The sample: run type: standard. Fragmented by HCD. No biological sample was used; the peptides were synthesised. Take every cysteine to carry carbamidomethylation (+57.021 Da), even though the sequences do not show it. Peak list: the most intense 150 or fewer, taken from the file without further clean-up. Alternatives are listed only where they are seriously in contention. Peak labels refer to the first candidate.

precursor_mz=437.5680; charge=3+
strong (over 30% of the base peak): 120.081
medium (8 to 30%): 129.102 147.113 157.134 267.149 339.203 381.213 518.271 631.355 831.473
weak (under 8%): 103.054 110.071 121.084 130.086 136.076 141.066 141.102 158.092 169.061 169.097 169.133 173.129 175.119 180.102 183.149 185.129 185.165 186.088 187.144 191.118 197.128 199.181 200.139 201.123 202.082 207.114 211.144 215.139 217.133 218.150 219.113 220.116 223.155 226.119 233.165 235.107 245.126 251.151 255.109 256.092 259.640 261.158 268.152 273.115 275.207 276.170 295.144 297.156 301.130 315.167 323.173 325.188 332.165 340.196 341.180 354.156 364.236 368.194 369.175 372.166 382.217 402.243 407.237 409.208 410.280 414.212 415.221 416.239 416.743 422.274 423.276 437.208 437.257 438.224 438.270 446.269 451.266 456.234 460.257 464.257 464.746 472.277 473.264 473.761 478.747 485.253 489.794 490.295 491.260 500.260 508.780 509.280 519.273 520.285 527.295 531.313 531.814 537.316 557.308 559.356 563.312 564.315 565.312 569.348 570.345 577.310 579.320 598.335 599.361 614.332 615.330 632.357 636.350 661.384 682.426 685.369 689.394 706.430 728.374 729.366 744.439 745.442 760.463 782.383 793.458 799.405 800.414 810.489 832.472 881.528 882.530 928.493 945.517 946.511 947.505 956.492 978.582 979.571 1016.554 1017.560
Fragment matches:
147.113,y1
218.150,y2
381.213,y3
518.271,y4
259.640,y4 2+
631.355,y5
744.439,y6
831.473,y7
416.239,y7 2+
945.517,y8
473.264,y8 2+
1016.554,y9
508.780,y9 2+
295.144,b2
129.102,y1-H2O
130.086,y1-NH3
200.139,y2-H2O
201.123,y2-NH3
500.260,y4-H2O
614.332,y5-NH3
407.237,y7-H2O 2+
928.493,y8-NH3
464.257,y8-H2O 2+
464.746,y8-NH3 2+
267.149,a2
158.092,internal AN-CO
186.088,internal AN
191.118,internal FA-CO
202.082,internal NS
207.114,internal YA-CO
219.113,internal FA
223.155,internal LH-CO
235.107,internal YA
251.151,internal LH
297.156,internal NSL-H2O
301.130,internal HY
315.167,internal NSL
364.236,internal LLH
372.166,internal HYA
414.212,internal LHY
451.266,internal SLLH
485.253,internal LHYA
527.295,internal LLHY
110.071,immonium H
120.081,immonium F
136.076,immonium Y
121.084,immonium F iso1
220.116,internal FA iso1
268.152,a2 iso1
382.217,y3 iso1
416.743,y7 2+ iso1
509.280,y9 2+ iso1
519.273,y4 iso1
615.330,y5-NH3 iso1
632.357,y5 iso1
745.442,y6 iso1
832.472,y7 iso1
1017.560,y9 iso1
Candidate: FFANSLLHYAK (0.99)
Modifications: none; Monoisotopic mass: 1309.6819 Da; Error: +0.2 ppm; Observed mass: 1309.682 Da; Order taken from the database: none